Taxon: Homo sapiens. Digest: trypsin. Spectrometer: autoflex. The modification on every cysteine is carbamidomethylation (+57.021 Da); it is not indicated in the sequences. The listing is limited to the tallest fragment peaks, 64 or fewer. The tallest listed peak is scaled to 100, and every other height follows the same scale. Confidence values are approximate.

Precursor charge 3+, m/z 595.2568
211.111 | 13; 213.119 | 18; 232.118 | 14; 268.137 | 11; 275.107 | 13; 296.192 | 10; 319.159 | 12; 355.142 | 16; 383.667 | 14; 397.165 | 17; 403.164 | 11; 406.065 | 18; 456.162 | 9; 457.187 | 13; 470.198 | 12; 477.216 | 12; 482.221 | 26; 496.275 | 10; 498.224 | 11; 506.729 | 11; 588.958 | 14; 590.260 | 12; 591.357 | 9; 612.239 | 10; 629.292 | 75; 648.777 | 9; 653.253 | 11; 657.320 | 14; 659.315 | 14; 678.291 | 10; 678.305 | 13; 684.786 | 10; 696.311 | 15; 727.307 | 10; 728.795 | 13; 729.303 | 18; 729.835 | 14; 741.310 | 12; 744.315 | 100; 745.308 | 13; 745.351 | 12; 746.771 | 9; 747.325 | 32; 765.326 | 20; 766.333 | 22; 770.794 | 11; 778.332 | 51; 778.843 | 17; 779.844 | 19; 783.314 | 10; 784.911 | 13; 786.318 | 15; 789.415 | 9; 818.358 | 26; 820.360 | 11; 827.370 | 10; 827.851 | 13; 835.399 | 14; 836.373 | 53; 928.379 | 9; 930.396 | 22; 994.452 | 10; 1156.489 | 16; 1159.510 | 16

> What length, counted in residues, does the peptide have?
15 residues.

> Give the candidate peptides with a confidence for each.
EVVCHASAWDFYN[+0.9840]GK
Probability: 95%

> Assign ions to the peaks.
319.159 y_3, 397.165 VCH internal, 456.162 CHAS internal, 457.187 y_7-NH3(2+), 470.198 b_4-H2O, 482.221 y_4, 612.239 WDFY internal, 629.292 y_5, 648.777 y_11(2+), 678.305 b_6-H2O, 696.311 b_6, 728.795 y_12(2+), 729.303 y_12(2+) 13C, 744.315 y_6, 765.326 b_7-H2O, 778.332 y_13(2+), 836.373 b_8-H2O, 930.396 y_7, 1159.510 y_10